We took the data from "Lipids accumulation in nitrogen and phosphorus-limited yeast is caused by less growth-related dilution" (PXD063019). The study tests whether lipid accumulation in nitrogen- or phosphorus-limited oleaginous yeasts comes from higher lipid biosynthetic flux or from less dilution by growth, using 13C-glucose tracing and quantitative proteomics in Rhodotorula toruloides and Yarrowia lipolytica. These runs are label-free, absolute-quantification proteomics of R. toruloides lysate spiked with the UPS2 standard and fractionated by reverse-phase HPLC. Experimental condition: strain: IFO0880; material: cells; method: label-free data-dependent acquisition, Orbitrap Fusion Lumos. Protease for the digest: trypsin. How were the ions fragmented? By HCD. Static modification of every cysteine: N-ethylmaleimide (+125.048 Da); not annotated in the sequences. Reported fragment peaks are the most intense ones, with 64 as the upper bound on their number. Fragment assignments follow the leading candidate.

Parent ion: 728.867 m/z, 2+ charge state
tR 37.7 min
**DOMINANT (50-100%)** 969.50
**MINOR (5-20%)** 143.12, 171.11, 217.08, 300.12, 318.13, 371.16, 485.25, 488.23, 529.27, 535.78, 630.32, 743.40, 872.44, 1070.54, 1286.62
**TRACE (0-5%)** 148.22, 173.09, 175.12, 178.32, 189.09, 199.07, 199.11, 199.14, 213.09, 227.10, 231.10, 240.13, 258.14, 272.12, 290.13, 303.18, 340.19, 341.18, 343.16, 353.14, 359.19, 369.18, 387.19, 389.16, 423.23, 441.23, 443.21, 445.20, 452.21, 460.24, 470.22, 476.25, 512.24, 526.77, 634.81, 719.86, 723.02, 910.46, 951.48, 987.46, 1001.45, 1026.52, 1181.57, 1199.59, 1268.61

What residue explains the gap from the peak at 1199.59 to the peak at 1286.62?
The gap is 87.03, which matches serine (S), residue mass 87.03.

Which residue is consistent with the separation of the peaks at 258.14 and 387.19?
Here the gap is 129.05, a match for glutamate (E) with its residue mass of 129.04.

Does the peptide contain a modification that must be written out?
None.

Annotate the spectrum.
175.12: y1, 303.18: y2, 529.27: y4, 630.32: y5, 743.40: y6, 872.44: y7, 969.50: y8, 485.25: y8++, 1070.54: y9, 535.78: y9++, 1199.59: y10, 1286.62: y11, 171.11: b2, 258.14: b3, 387.19: b4, 488.23: b5, 512.24: y4-NH3, 951.48: y8-H2O, 476.25: y8-H2O++, 526.77: y9-H2O++, 1181.57: y10-H2O, 1268.61: y11-H2O, 634.81: y11-H2O++, 240.13: b3-H2O, 369.18: b4-H2O, 470.22: b5-H2O, 910.46: b9-H2O, 143.12: a2, 359.19: a4, 460.24: a5, 719.86: parent-H2O++, 189.09: int(SE-CO), 199.07: int(SE-H2O), 199.11: int(TP), 213.09: int(ET-H2O), 217.08: int(SE), 227.10: int(PE), 231.10: int(ET), 300.12: int(SET-H2O), 318.13: int(SET), 340.19: int(PEL), 441.23: int(TPEL)

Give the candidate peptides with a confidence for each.
- AVSETPELTPEQR, confident, 99%

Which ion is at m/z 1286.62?
m/z 1286.62 represents y11, namely the last 11 residues (SETPELTPEQR), charge 1+.

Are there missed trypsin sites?
None present.

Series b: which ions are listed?
b2, b3, b4 and b5.